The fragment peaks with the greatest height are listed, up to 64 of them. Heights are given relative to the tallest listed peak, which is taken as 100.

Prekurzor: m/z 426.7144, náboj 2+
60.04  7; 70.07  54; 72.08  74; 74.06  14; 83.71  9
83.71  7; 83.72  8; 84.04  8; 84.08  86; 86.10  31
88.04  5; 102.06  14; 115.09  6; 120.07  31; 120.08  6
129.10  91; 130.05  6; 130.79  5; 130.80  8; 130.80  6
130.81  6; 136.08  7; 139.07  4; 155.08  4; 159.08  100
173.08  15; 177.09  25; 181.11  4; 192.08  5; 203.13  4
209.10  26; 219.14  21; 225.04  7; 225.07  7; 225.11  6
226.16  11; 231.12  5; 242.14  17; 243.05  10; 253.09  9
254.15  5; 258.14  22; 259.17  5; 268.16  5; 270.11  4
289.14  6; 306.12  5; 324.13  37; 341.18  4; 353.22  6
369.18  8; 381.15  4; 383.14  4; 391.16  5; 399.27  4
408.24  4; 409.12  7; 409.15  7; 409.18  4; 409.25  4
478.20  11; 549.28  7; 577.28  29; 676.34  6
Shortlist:
#1 AHDPGVVGT (prob. 0.99)
Chemical formula: C36H57N11O13 | Error: +0.6 ppm | Intensity explained: 52% | Stretches of unproven order: A1-H2, P4-G5
What each peak is: 159.08 = y(2)-H2O+, 72.08 = V immonium, 70.07 = P immonium, 324.13 = b(3)+, 120.07 = y(1)+, 577.28 = b(6)+, 209.10 = b(2)+, 177.09 = y(2)+, 258.14 = y(3)-H2O+, 102.06 = y(1)-H2O+, 74.06 = T immonium, 478.20 = b(5)+, 253.09 = int HD, 369.18 = int DPGV, 549.28 = a(6)+, 676.34 = b(7)+, 289.14 = b(6)++, 353.22 = int PGVV, 88.04 = D immonium, 306.12 = b(3)-H2O+, 254.15 = int PGV, 155.08 = int PG, 181.11 = a(2)+, 270.11 = int DPG

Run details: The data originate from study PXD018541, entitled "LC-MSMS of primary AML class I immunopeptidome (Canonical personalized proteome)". The sample is from Homo sapiens. Sample conditions: material: leukemic blasts; clinical group: acute myeloid leukemia; extract: MHC class I peptides. These are peptides measured without any protease digest. MS used: Q Exactive HF.